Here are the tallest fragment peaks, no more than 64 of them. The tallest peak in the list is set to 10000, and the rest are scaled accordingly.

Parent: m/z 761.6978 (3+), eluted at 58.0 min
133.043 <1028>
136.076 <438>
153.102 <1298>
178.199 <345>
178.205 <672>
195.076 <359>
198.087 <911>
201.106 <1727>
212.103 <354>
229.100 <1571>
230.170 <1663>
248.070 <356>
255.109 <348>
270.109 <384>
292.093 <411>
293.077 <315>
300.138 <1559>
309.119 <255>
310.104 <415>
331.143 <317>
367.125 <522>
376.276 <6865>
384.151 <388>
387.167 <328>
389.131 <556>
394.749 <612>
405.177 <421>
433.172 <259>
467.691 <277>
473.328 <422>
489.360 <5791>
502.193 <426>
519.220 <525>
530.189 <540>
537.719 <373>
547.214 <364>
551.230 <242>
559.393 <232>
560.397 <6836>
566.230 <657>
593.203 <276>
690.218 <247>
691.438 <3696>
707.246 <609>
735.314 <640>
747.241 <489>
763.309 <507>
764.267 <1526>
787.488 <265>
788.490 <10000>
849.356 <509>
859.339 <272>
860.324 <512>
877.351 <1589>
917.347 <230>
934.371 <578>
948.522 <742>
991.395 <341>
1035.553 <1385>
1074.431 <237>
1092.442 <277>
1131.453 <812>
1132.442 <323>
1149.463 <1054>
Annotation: y5+ 788.490, y1+ 376.276, y3+ 560.397, y2+ 489.360, y4+ 691.438, int. PM-CO 201.106, whole tag 230.170, b8+ 877.351, int. PM 229.100, int. PMA 300.138, b7+ 764.267, y7+ 1035.553, b12+ 1149.463, immonium C(cam) 133.043, b12-H2O+ 1131.453, y6+ 948.522, y5++ 394.749, b6+ 707.246, b9+ 934.371, int. C[+57.0215]PM 389.131, b5-NH3+ 530.189, a5+ 519.220, b4-NH3+ 367.125, b8-NH3+ 860.324, a8+ 849.356, b7-NH3+ 747.241, immonium Y 136.076, b3-NH3+ 310.104, b4+ 384.151, int. PDG 270.109, b5+ 547.214, b2-NH3+ 195.076, int. SC[+57.0215] 248.070, b2+ 212.103, b10+ 991.395, b12-NH3+ 1132.442, int. C[+57.0215]GL 331.143, b11+ 1092.442, int. PDGYC[+57.0215] 593.203, b8-H2O+ 859.339, int. PDGY 433.172, b3-H2O+ 309.119, b6-NH3+ 690.218, b11-H2O+ 1074.431, b9-NH3+ 917.347
Plausible peptides:
1. NPDGYC[+57.0215]GLGGTGVSC[+57.0215]PMAIK[+229.1629] - high
Molecular formula: C93[13C]4H156N25[15N]O31S3 | Precursor mass error: +0.8 ppm | Matched intensity: 87% | Source protein: Mitochondrial peptide methionine sulfoxide reductase (Msra, Q9D6Y7) | Position in protein: 213-232 | Stretches of unproven order: N1-P2, D3-G4

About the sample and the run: Sample species: Mus musculus. Sample details: run type: fraction series; material: liver; genotype: Hlcs floxed; time: 24 h fasted; tmt mix: eGFP-injected control and iCre-injected Hlcs liver knockout; fraction: 14. Digestion enzyme: trypsin. The instrument was Orbitrap Fusion Lumos, and the fragmentation method was HCD.